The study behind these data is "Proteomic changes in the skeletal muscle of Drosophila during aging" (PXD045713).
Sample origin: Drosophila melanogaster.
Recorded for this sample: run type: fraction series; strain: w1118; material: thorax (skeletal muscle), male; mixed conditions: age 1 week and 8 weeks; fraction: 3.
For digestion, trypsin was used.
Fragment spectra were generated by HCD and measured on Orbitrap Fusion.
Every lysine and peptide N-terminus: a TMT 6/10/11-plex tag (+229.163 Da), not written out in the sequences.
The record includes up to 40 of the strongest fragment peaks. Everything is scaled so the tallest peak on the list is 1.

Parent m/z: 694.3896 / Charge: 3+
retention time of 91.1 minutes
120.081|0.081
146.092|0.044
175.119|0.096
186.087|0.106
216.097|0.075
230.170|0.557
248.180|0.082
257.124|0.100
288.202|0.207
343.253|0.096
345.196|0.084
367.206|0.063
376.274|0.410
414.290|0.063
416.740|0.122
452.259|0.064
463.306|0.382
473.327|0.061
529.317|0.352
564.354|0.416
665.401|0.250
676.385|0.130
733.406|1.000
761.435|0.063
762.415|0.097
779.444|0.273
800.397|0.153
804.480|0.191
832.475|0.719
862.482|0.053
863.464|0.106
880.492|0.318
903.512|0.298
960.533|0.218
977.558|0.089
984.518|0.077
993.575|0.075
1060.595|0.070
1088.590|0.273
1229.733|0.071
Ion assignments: 376.274 -> y1; 463.306 -> y2; 564.354 -> y3; 665.401 -> y4; 779.444 -> y5; 880.492 -> y6; 993.575 -> y7; 343.253 -> b1; 414.290 -> b2; 529.317 -> b3; 676.385 -> b4; 733.406 -> b5; 832.475 -> b6; 903.512 -> b7; 960.533 -> b8; 1088.590 -> b9; 761.435 -> y5-H2O; 762.415 -> y5-NH3; 862.482 -> y6-H2O; 863.464 -> y6-NH3; 804.480 -> a6; 1060.595 -> a9; 186.087 -> int. GQ; 216.097 -> int. TN; 257.124 -> int. AGQ; 120.081 -> immonium F; 230.170 -> intact tag
Possible identities:
* LADFGVAGQLTNTTSK | 99%
Molecular formula: C86[13C]8H155N21[15N]2O29
Monoisotopic mass: 2080.1570 Da
Error: -4.8 ppm
Share of listed intensity explained: 85%
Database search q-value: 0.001
From protein: non-specific serine/threonine protein kinase (GckIII, Q8IGS1)
Location: 149-164
Organism: Drosophila melanogaster
Observed mass: 2080.147 Da
Stretches of unproven order: none